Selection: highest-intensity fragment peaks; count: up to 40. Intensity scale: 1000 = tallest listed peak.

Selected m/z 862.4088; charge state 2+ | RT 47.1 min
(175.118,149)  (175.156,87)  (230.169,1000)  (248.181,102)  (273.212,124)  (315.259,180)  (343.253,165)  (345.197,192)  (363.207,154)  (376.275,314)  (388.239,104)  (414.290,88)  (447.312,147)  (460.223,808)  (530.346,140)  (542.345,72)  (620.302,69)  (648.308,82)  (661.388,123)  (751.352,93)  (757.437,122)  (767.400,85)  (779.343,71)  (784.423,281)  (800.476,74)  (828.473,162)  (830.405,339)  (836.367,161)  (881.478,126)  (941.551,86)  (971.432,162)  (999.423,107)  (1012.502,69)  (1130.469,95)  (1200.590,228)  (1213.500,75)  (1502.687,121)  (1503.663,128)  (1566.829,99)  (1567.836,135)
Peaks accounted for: 376.275 y(1)+ | 447.312 y(2)+ | 345.197 b(1)+ | 460.223 b(2)+ | 648.308 b(4)+ | 779.343 b(5)+ | 836.367 b(6)+ | 999.423 b(7)+ | 1130.469 b(8)+ | 530.346 y(3)-CH4SO+ | 661.388 y(4)-CH4SO+ | 881.478 y(6)-CH4SO+ | 1200.590 y(9)-CH4SO+ | 1213.500 b(9)-CH4SO+ | 751.352 a(5)+ | 971.432 a(7)+ | 830.405 precursor-CH4SO++ | 230.169 cleaved tag
Match: (tmt)-DN(deam)STMGYMM(ox)AK(tmt)
Assignment confidence: 95%
Share of listed intensity explained: 62%
Bond coverage: 9 of 10
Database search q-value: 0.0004
Neutral mass: 1722.803 Da
Residues whose order the peaks leave open: S3-T4

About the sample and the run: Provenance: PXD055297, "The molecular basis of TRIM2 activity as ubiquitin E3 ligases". The study's record names Homo sapiens and Mus musculus. Sample conditions: method: TMT isobaric labelling, high pH reversed-phase fractionation, nanoLC-MS/MS DDA; fraction: fraction 11. The digesting enzyme was trypsin. Fragmentation used: HCD.